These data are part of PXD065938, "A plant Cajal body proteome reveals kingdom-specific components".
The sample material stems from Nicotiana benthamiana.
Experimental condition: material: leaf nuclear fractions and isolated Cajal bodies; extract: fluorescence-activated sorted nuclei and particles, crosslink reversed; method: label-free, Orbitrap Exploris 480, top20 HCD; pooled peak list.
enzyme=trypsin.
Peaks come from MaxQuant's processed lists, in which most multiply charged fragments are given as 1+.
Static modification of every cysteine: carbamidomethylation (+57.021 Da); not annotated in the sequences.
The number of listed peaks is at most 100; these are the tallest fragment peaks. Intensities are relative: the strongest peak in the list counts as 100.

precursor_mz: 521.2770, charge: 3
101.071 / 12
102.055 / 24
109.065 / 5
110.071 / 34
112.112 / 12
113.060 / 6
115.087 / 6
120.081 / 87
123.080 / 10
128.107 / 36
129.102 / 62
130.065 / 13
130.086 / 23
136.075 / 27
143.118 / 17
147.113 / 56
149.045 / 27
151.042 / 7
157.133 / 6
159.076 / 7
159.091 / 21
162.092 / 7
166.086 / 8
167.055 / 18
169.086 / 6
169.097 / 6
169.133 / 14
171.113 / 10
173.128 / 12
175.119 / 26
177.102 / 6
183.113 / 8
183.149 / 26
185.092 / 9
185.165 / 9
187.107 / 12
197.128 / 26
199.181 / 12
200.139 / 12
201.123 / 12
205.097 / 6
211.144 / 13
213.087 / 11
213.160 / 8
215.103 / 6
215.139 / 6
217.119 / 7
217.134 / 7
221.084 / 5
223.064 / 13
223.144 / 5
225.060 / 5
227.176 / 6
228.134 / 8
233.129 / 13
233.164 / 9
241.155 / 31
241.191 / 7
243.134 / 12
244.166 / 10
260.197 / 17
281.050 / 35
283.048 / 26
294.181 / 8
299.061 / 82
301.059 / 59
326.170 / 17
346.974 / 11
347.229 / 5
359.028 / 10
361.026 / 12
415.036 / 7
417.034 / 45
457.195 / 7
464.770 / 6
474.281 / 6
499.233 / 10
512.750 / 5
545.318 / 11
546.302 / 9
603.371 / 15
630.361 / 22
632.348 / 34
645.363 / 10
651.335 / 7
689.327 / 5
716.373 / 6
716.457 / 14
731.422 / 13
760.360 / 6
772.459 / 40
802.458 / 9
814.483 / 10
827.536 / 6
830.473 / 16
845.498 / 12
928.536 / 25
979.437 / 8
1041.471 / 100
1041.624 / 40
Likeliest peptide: FSTPGQAAAVSALWR (90%)
Modifications: none
Precursor mass error: +2.7 ppm
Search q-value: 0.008
Measured neutral mass: 1560.809 Da
Interpreted peaks:
101.071  Imm-Q
120.081  Imm-F
159.091  Imm-W
175.119  y1
474.281  y3
545.318  y4
632.348  y5
689.327  b7
731.422  y6
760.360  b8
802.458  y7